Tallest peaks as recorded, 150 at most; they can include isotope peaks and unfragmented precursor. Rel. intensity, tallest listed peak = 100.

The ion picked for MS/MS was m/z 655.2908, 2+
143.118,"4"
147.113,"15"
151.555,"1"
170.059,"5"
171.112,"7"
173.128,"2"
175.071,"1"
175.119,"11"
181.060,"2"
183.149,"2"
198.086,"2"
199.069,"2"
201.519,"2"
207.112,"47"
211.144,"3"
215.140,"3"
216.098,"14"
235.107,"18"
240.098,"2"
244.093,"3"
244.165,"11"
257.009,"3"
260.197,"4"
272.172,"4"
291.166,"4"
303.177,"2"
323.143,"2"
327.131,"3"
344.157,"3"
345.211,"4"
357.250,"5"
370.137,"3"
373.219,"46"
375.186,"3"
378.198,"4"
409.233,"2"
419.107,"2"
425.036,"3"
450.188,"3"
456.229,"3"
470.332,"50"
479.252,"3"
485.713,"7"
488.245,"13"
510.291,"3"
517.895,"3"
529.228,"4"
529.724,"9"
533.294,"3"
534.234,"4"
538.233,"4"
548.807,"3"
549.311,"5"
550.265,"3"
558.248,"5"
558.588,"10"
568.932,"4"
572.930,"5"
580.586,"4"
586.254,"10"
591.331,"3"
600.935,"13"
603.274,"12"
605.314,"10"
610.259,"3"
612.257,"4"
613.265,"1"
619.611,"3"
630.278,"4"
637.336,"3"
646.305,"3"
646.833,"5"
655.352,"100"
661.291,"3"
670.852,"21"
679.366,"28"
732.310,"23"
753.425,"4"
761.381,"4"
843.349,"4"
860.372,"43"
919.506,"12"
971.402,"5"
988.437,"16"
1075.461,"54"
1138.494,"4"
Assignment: SFSQQEDDPTR
Confidence: strong
Not ruled out: none close
Error: +6.7 ppm; Explained intensity: 42%; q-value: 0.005; Order not shown by the fragments: S1-F2, P9-T10
Peaks accounted for:
- y1, 175.119
- internal SQ-H2O, 198.086
- a2, 207.112
- internal SQ, 216.098
- b2, 235.107
- internal SQQ, 344.157
- y3, 373.219
- y8-H2O(2+), 485.713
- y4, 488.245
- y9-H2O(2+), 529.228
- y9-NH3(2+), 529.724
- y9(2+), 538.233
- y5, 603.274
- y6, 732.310
- y7-NH3, 843.349
- y7, 860.372
- y8-NH3, 971.402
- y8, 988.437
- y9, 1075.461

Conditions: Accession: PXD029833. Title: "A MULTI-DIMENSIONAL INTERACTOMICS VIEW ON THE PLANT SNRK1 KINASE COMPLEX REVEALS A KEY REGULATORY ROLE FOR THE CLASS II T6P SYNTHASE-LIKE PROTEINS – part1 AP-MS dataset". The specimen is from Arabidopsis thaliana. GSrhino tag affinity purification on IgG magnetic beads from total protein extracts (some with DSP cross-linking or digitonin, or TAP), on-bead or in-solution Trypsin/Lys-C digestion, label-free LC-MS/MS on LTQ Orbitrap Velos or Q Exactive. The digesting enzyme was trypsin.